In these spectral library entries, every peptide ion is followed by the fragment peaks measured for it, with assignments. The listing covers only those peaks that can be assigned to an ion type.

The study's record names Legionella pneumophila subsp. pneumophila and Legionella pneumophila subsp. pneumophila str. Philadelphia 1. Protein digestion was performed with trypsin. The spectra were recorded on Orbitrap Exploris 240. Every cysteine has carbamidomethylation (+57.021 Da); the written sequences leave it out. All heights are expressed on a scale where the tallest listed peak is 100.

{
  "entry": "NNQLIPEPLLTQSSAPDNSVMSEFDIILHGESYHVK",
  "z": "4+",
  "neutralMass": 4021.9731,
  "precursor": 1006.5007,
  "mz_values": [183.15, 211.14, 212.07, 227.10, 229.09, 230.11, 324.15, 324.23, 327.13, 340.12, 357.15, 383.24, 414.16, 437.24, 442.24, 453.21, 470.23, 553.34, 555.32, 566.29, 583.32, 651.37, 806.39, 806.72, 809.41, 819.40, 952.96, 953.47, 956.46, 1019.55, 1069.54, 1103.04, 1103.54, 1182.63, 1200.57, 1209.07, 1244.59, 1288.11, 1288.61, 1295.71, 1331.63, 1410.74, 1446.18, 1557.80, 1773.89],
  "intensity_values": [9.8, 14.2, 7.2, 17.2, 22.1, 11.9, 7.6, 13.0, 10.0, 14.3, 69.1, 9.1, 7.9, 15.6, 6.7, 19.6, 100.0, 7.5, 9.6, 21.4, 57.6, 11.7, 9.0, 14.7, 11.6, 30.1, 10.8, 15.5, 30.2, 9.5, 24.3, 8.0, 12.9, 15.0, 11.1, 64.2, 11.2, 10.3, 19.4, 9.1, 16.4, 6.7, 7.4, 7.2, 7.1],
  "assignment": ["internal-IP-28", "internal-IP", "b2-17", "internal-PE", "b2", "internal-TQ", "internal-PEP", "internal-LIP", "internal-PDN", "b3-17", "b3", "y3", "internal-PDNS", "internal-IPEP", "a4", "b4-17", "b4", "internal-PLLTQ", "a5", "b5-17", "b5", "internal-PEPLLT", "y21(3+)", "y21(3+)+i", "b7", "y7", "y16(2+)", "y16(2+)+i", "y8", "b9", "y9", "y19(2+)", "y19(2+)+i", "y10", "y21-17(2+)", "y21(2+)", "y22(2+)", "y23(2+)", "y23(2+)+i", "y11", "y24(2+)", "y12", "y26(2+)", "y13", "y15"]
}
Est. probability: 99%

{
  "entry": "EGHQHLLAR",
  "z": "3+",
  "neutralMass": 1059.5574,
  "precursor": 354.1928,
  "mz_values": [159.08, 175.12, 187.07, 229.13, 246.16, 292.17, 348.19, 348.52, 351.67, 359.24, 369.22, 379.21, 437.75, 452.19, 737.44],
  "intensity_values": [63.5, 37.3, 10.1, 6.8, 31.4, 100.0, 8.9, 7.3, 7.3, 65.8, 67.6, 10.9, 38.6, 16.7, 20.2],
  "assignment": ["a2", "y1", "b2", "y2-17", "y2", "y7(3+)", "prec-18(3+)", "prec-17(3+)", "b6(2+)", "y3", "y6(2+)", "internal-QHL", "y7(2+)", "b4", "y6"]
}
Est. probability: 90%
Competing matches: EGHQLHLAR 5%

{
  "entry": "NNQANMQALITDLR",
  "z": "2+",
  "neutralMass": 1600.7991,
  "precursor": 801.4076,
  "mz_values": [175.12, 212.07, 229.09, 288.20, 340.12, 357.15, 411.16, 428.18, 525.20, 617.36, 730.45, 912.52, 929.54, 1060.58, 1157.59, 1174.62, 1245.66, 1356.69, 1373.71],
  "intensity_values": [52.3, 18.8, 62.1, 43.7, 27.1, 54.7, 14.8, 19.5, 15.3, 41.3, 42.1, 13.8, 74.3, 59.7, 16.9, 100.0, 95.9, 15.2, 20.3],
  "assignment": ["y1", "b2-17", "b2", "y2", "b3-17", "b3", "b4-17", "b4", "b5-17", "y5", "y6", "y8-17", "y8", "y9", "y10-17", "y10", "y11", "y12-17", "y12"]
}
Est. probability: 99%